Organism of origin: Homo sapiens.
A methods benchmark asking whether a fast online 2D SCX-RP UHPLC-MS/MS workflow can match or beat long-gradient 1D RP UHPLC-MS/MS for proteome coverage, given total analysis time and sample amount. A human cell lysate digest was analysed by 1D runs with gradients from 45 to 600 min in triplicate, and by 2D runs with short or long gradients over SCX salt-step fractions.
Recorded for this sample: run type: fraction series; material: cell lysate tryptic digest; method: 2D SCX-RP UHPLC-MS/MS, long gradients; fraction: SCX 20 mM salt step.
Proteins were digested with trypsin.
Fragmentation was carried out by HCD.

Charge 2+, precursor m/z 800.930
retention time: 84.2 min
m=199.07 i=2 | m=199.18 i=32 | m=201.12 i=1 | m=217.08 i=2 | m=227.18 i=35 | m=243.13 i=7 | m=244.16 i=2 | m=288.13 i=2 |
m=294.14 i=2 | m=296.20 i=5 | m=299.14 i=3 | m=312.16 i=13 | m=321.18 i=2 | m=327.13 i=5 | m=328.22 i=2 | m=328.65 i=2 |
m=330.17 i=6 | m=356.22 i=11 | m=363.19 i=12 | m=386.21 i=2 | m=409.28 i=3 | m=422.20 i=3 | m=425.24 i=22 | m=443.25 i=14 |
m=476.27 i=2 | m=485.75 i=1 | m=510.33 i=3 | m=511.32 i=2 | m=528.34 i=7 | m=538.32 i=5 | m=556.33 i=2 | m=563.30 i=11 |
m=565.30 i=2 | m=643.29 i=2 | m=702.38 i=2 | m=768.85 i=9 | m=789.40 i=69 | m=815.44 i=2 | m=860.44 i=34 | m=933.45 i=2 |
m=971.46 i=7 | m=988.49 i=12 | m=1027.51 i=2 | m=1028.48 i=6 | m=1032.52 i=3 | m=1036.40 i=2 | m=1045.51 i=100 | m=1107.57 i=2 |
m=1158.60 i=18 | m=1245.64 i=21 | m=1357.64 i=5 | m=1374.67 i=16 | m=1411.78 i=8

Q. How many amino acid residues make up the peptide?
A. Residues: 15.

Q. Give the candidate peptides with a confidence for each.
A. LLQ(deam)SIGQAPESISEK (99%)

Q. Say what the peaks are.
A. 199.07: Q(deam)S-H2O internal | 199.18: a2 | 201.12: SI internal | 217.08: Q(deam)S internal | 227.18: b2 | 243.13: LQ(deam) internal | 312.16: LQ(deam)S-H2O internal | 328.22: a3 | 330.17: LQ(deam)S internal | 356.22: b3 | 363.19: y3 | 386.21: SIGQ internal | 422.20: y8-NH3 2+ | 425.24: b4-H2O | 443.25: b4 | 476.27: y4 | 485.75: y9-H2O 2+ | 528.34: a5 | 538.32: b5-H2O | 556.33: b5 | 563.30: y5 | 643.29: PESISE internal | 789.40: y7 | 860.44: y8 | 971.46: y9-NH3 | 988.49: y9 | 1027.51: y10-H2O | 1028.48: y10-NH3 | 1045.51: y10 | 1107.57: b11-H2O | 1158.60: y11 | 1245.64: y12 | 1357.64: y13-NH3 | 1374.67: y13

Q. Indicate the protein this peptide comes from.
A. NEDD8-activating enzyme E1 regulatory subunit (NAE1, Q13564), residues 364 to 378.

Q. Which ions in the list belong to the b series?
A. b2, b3, b4 and b5.

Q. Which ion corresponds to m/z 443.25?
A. The signal at m/z 443.25 is annotated b4: the first 4 residues (LLQS), charge 1+.

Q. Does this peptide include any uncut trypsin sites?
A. Zero missed sites.